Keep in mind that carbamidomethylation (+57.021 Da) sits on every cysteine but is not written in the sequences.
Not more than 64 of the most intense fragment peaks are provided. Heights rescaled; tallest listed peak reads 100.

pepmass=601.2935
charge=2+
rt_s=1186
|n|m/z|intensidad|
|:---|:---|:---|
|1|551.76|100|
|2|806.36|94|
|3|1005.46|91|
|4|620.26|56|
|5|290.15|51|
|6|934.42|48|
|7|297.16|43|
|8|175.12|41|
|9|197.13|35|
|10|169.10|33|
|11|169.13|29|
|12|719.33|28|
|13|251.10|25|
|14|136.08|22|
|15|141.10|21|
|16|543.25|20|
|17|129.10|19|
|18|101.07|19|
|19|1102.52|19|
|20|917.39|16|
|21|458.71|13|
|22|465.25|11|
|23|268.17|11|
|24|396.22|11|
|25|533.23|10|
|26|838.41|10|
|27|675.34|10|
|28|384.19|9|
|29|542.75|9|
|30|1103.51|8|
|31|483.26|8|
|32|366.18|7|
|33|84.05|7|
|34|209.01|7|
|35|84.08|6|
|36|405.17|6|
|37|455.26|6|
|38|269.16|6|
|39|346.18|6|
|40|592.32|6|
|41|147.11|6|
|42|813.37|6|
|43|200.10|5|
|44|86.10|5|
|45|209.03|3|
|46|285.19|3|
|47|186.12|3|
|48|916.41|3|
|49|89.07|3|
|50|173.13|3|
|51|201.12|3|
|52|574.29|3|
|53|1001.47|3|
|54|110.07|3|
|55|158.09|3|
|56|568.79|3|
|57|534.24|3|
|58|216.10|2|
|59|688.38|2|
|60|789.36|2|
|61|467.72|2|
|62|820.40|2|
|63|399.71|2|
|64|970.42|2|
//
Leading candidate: VPAQSVSQDDR, confident
Calculated monoisotopic mass: 1200.5735 Da | Precursor mass error: -0.9 ppm | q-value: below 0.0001 | Measured neutral mass: 1200.572 Da | Order not fixed by the main ion series: none
Peak annotations: 84.05 imm(Q-NH3) | 101.07 imm(Q) | 141.10 internal PA-CO | 158.09 y1-NH3 | 169.10 internal PA | 169.13 a2 | 175.12 y1 | 197.13 b2 | 200.10 internal AQ | 216.10 internal QS | 268.17 b3 | 290.15 y2 | 297.16 internal PAQ | 384.19 internal PAQS | 396.22 b4 | 405.17 y3 | 455.26 a5 | 458.71 y8-H2O(2+) | 465.25 b5-H2O | 467.72 y8(2+) | 483.26 b5 | 533.23 y4 | 542.75 y10-H2O(2+) | 543.25 y10-NH3(2+) | 551.76 y10(2+) | 620.26 y5 | 719.33 y6 | 806.36 y7 | 916.41 y8-H2O | 917.39 y8-NH3 | 934.42 y8 | 1005.46 y9 | 1102.52 y10

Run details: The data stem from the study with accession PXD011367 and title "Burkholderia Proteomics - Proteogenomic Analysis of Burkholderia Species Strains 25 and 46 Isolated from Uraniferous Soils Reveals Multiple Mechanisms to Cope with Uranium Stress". The material is from Burkholderia sp. H5.7(2011). Sample conditions: strain: SRS-46; genome: SAMN08567954; material: cells; treatment: untreated (no uranium); dose: 0 µM uranium; time: 1 day; medium: 4 M medium with 0.04% yeast extract. enzyme=trypsin. The spectra were recorded on Q Exactive.